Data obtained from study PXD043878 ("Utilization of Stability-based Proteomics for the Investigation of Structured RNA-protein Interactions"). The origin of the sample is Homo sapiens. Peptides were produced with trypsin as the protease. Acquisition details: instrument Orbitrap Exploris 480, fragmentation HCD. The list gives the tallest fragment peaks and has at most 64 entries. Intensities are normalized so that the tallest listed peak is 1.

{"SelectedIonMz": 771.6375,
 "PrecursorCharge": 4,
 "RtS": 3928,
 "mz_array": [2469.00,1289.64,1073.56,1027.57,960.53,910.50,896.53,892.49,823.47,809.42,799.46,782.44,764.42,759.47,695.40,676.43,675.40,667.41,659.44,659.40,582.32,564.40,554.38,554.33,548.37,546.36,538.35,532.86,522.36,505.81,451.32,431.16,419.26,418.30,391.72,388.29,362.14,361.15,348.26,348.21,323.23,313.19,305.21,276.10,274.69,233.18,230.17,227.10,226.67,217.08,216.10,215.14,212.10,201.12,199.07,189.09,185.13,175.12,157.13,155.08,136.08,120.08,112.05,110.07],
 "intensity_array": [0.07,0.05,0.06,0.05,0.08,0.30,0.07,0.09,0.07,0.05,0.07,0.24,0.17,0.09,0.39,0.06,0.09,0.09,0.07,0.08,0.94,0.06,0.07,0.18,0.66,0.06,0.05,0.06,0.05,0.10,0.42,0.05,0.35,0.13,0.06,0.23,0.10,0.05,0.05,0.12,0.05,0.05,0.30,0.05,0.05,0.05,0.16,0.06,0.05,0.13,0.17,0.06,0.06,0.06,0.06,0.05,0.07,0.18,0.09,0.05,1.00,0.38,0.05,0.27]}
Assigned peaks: 451.32 y1 +K(+304.21), 548.37 y2 +P, 274.69 y2^2, 676.43 y3 +Q, 823.47 y4 +M(+15.99), 960.53 y5 +H, 419.26 b1 +(+304.21)-N, 582.32 b2 +Y, 695.40 b3 +I, 782.44 b4 +S, 910.50 b5 +Q, 1073.56 b6 +Y, 1289.64 b8 +SE, 659.40 y3-NH3, 759.47 y4-CH4SO, 896.53 y5-CH4SO, 764.42 b4-H2O, 892.49 b5-H2O, 554.33 a2, 667.41 a3, 157.13 int. IA-CO, 185.13 int. IA, 189.09 int. SE-CO, 199.07 int. SE-H2O, 201.12 int. IS, 216.10 int. SQ, 217.08 int. SE, 276.10 int. M(+15.99)Q, 313.19 int. AIQ, 110.07 imm(H), 136.08 imm(Y), 305.21 intact tag
Putative peptide: (+304.21)-NYISQYSEIAIQMMM(+15.99)HM(+15.99)QPK(+304.21)
Posterior probability: 0.35
Other contenders: (+304.21)-NYISQYSEIAIQM(+15.99)MMHM(+15.99)QPK(+304.21) (0.30); (+304.21)-NYISQYSEIAIQMM(+15.99)MHM(+15.99)QPK(+304.21) (0.30)
Protein: Prosaposin (PSAP, P07602)
Precursor neutral mass: 3082.521 Da